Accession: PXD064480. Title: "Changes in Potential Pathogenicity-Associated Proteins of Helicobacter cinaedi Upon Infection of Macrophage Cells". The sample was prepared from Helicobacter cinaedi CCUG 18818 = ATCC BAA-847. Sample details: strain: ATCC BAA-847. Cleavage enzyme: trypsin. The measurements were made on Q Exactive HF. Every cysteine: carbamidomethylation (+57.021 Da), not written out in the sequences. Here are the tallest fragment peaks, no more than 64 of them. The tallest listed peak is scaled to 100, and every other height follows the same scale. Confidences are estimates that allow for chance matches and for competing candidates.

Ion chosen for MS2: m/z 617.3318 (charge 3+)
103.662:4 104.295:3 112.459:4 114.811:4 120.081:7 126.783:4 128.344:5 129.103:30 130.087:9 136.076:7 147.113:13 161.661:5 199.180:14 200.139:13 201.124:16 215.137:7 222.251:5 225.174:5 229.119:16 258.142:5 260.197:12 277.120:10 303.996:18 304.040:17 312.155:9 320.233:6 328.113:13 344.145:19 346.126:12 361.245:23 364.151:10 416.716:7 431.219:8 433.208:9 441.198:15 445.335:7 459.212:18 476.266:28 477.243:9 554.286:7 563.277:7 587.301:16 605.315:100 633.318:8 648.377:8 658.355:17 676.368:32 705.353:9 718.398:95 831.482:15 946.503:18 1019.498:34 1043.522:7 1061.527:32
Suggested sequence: AKFESLIDDLIEDTIK (confidence 0.99)
Formula: C83H136N18O29; Calculated mass: 1848.9721 Da; Precursor error: +0.8 ppm; Bonds covered: 12 of 15; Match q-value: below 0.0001; Protein match: Chaperone protein DnaK (dnaK, A0AAI8MM49); Residues whose order the peaks leave open: A1-K2, F3-S5
Fragment ions: y1 = 147.11 | y2 = 260.20 | y3 = 361.25 | y4 = 476.27 | y5 = 605.32 | y6 = 718.40 | y7 = 831.48 | y8 = 946.50 | y9 = 1061.53 | b2 = 200.14 | b5 = 563.28 | b6 = 676.37 | b9 = 1019.50 | y1-H2O = 129.10 | y1-NH3 = 130.09 | y5-H2O = 587.30 | y9-H2O = 1043.52 | b6-H2O = 658.36 | SL internal = 201.12 | TI internal = 215.14 | ID internal = 229.12 | FE internal = 277.12 | EDT-H2O internal = 328.11 | IDD internal = 344.15 | EDT internal = 346.13 | FES internal = 364.15 | immonium F = 120.08